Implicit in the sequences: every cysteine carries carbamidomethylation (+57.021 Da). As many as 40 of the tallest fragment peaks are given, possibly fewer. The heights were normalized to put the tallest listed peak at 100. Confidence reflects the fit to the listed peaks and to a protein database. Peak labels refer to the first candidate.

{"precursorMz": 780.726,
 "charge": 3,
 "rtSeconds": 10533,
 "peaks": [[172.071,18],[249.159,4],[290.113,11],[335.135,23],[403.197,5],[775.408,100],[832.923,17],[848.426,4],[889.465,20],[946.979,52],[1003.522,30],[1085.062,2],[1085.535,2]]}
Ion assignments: y13++ 775.41; y14++ 832.92; y15++ 889.47; y16++ 946.98; y17++ 1003.52; y18++ 1085.06; b2 172.07; b3 335.14
Candidates:
1. GNYLDLDPTYRDAYGQPLLR | 0.90
Theoretical neutral mass: 2339.1546 Da
Share of listed intensity explained: 91%
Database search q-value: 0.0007
From protein: Gluconate 2-dehydrogenase flavoprotein subunit (PP_3383, Q88HH5)
Location: 450-469
Precursor neutral mass: 2339.156 Da
Residues the ladder does not order: G1-N2, P8-R20

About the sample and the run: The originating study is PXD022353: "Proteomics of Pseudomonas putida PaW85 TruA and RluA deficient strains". The biological material was derived from Pseudomonas putida KT2440. The sample: strain: PaW85 (KT2440 isogenic); material: whole cells; genotype: wild type; medium: M9 glucose + casamino acids; time: mid-log phase. Enzyme used for proteolysis: trypsin. MS used: LTQ Orbitrap XL.